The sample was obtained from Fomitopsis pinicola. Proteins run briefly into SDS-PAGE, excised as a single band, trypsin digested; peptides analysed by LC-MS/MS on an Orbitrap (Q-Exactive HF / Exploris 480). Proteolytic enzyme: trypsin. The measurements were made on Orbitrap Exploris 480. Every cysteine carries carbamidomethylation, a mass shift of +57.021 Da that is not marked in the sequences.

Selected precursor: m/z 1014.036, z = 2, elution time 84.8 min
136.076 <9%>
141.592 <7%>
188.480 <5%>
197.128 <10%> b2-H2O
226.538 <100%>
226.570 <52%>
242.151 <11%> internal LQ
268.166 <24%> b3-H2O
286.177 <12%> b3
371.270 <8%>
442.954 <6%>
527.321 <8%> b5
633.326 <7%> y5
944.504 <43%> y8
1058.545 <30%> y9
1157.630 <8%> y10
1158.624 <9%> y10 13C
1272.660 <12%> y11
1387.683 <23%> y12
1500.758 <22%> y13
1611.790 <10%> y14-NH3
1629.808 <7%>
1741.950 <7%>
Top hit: LTALQLDDVNPTLDEITR
Match confidence: 0.90
Calculated monoisotopic mass: 2026.0582 Da; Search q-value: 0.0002; Neutral mass: 2026.057 Da; Residues whose order the peaks leave open: L1-A3, L4-Q5, P11-L13, D14-R18